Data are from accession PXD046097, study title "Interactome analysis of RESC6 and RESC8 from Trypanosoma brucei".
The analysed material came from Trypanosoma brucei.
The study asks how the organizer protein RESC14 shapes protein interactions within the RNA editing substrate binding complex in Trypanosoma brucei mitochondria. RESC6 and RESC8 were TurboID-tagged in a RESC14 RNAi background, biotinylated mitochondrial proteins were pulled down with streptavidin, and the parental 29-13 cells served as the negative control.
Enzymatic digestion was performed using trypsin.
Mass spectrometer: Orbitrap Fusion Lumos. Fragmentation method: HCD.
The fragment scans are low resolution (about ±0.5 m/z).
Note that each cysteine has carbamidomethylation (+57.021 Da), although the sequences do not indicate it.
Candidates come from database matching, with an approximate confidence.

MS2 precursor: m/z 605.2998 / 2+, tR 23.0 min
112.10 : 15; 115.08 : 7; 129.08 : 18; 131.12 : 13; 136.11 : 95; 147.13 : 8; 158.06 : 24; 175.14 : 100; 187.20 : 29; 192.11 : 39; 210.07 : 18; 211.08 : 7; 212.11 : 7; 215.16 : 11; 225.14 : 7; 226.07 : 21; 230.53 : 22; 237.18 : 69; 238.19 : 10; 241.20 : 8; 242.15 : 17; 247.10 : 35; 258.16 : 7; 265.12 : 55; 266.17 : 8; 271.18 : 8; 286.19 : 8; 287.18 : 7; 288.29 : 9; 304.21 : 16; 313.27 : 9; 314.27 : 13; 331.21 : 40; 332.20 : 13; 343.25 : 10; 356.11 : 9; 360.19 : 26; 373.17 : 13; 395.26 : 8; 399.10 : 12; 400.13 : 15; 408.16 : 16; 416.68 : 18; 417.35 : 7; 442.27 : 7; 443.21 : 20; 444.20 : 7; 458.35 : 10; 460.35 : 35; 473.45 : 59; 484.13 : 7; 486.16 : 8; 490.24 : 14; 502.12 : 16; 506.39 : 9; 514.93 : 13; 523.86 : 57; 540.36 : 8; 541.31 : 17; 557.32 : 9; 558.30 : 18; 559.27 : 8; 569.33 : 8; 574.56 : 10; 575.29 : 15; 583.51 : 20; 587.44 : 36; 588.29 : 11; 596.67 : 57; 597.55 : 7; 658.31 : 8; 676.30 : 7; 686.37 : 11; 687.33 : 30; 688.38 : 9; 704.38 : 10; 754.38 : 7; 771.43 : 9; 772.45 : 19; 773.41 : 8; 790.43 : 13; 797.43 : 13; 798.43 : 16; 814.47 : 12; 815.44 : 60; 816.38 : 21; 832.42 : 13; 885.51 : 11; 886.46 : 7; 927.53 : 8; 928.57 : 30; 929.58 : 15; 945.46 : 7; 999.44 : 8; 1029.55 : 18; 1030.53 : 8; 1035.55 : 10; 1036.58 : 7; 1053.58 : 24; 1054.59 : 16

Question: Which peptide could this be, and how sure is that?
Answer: YTIQEDERR
ID confidence: near certain, 99%

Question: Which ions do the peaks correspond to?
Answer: 175.14 y1 +R, 331.21 y2 +R, 460.35 y3 +E, 575.29 y4 +D, 288.29 y4^2, 704.38 y5 +E, 832.42 y6 +Q, 416.68 y6^2, 945.46 y7 +I, 473.45 y7^2, 523.86 y8^2 +T, 265.12 b2 +YT, 506.39 b4 +IQ, 1035.55 b8, 158.06 y1-NH3, 313.27 y2-H2O, 442.27 y3-H2O, 443.21 y3-NH3, 557.32 y4-H2O, 558.30 y4-NH3, 686.37 y5-H2O, 1029.55 y8-NH3, 247.10 b2-H2O, 360.19 b3-H2O, 237.18 a2, 596.67 prec-H2O^2, 444.20 y3-NH3 M+1, 559.27 y4-NH3 M+1, 1030.53 y8-NH3 M+1, 1036.58 b8 M+1

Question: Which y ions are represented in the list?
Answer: y1, y2, y3, y4, y5, y6, y7 and y8.

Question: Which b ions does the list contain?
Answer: b2, b4 and b8.